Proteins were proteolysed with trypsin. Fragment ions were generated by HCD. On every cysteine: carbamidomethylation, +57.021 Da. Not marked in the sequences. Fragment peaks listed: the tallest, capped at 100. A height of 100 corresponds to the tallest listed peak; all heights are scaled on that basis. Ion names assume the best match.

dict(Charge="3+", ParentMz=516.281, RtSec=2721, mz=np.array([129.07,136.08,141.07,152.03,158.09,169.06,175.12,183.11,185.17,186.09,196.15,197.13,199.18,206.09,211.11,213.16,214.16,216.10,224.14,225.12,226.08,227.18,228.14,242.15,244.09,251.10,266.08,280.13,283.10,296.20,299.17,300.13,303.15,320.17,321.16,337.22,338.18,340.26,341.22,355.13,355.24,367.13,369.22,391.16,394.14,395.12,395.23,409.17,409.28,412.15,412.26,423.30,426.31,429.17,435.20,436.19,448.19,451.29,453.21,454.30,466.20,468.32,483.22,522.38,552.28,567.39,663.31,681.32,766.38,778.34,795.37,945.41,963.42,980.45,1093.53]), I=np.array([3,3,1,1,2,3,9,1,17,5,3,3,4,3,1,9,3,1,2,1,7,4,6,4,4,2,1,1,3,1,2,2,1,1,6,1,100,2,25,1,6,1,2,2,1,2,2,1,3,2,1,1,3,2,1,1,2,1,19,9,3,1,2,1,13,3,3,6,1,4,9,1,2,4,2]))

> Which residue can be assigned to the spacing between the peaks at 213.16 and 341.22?
That is a gap of 128.06, so it matches glutamine (Q) (residue mass 128.06).

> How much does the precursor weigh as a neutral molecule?
1545.821 Da. Working: subtract the proton mass 1.00728 from the m/z, then multiply by 3.

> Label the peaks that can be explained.
136.08 [imm Y] | 158.09 [y1-NH3+] | 175.12 [y1+] | 185.17 [a2+] | 186.09 [internal GQ] | 199.18 [internal LL-CO] | 213.16 [b2+] | 214.16 [internal QL-CO] | 216.10 [internal NE-CO] | 226.08 [internal NE-H2O] | 227.18 [internal LL] | 228.14 [internal VQ] | 242.15 [internal QL] | 244.09 [internal NE] | 299.17 [internal LGQ] | 300.13 [internal GQN] | 320.17 [y2-H2O+] | 321.16 [y2-NH3+] | 338.18 [y2+] | 341.22 [b3+] | 355.24 [internal QLL] | 412.26 [internal QLLG] | 426.31 [a4+] | 429.17 [internal GQNE] | 435.20 [y3-H2O+] | 436.19 [y3-NH3+] | 453.21 [y3+] | 454.30 [b4+] | 552.28 [y4+] | 567.39 [b5+] | 663.31 [y5-H2O+] | 681.32 [y5+] | 778.34 [y6-NH3+] | 795.37 [y6+] | 963.42 [y8-NH3+] | 980.45 [y8+] | 1093.53 [y9+]

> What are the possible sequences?
IVQLLGQNEVDYR [99%]

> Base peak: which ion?
m/z 338.18 is due to y2+, that is, the last 2 residues (YR), charge 1+.

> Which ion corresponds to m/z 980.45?
The annotation at m/z 980.45 is y8+, which stands for the last 8 residues (GQNEVDYR), charge 1+.

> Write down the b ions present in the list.
b2, b3, b4 and b5.

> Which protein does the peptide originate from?
Uridine-cytidine kinase 2 (UCK2, Q9BZX2), residues 40 to 52.